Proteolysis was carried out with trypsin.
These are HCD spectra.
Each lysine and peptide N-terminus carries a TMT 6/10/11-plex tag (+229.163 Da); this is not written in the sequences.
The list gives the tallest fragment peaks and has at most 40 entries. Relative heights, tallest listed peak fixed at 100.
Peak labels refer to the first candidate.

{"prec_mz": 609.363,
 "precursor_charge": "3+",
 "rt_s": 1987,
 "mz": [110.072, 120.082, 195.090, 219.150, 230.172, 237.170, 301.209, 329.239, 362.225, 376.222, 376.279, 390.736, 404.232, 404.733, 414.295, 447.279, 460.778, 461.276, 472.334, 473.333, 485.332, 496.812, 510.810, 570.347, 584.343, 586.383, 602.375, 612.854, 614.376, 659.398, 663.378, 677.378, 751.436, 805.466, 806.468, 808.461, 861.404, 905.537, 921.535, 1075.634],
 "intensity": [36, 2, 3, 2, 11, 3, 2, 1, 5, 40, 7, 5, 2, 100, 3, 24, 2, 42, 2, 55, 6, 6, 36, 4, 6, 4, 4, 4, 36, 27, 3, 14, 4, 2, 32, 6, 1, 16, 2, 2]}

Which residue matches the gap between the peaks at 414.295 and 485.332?
The observed gap, 71.037, agrees with the residue mass of alanine (A), 71.037.

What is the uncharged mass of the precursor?
Subtract 1.00728 from the m/z and multiply the result by 3: 1825.067 Da.

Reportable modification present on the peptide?
No, none to report.

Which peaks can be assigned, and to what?
110.072 imm(H), 120.082 imm(F), 195.090 internal HG, 230.172 tag ion, 237.170 y2²⁺, 301.209 b1, 376.222 b5²⁺, 376.279 y1, 404.733 b6²⁺, 414.295 b2, 461.276 b7²⁺, 473.333 y2, 485.332 b3, 510.810 b8²⁺, 584.343 b9²⁺, 586.383 a4, 602.375 y3, 612.854 b10²⁺, 614.376 b4, 659.398 y4, 677.378 b11²⁺, 751.436 b5, 806.468 y5, 808.461 b6, 905.537 y6, 921.535 b7

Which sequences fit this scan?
{"ALAEHGIVFGEPK": 0.99}

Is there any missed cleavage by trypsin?
No.

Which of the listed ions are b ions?
b1, b2, b3, b4, b5, b6, b7, b8, b9, b10 and b11.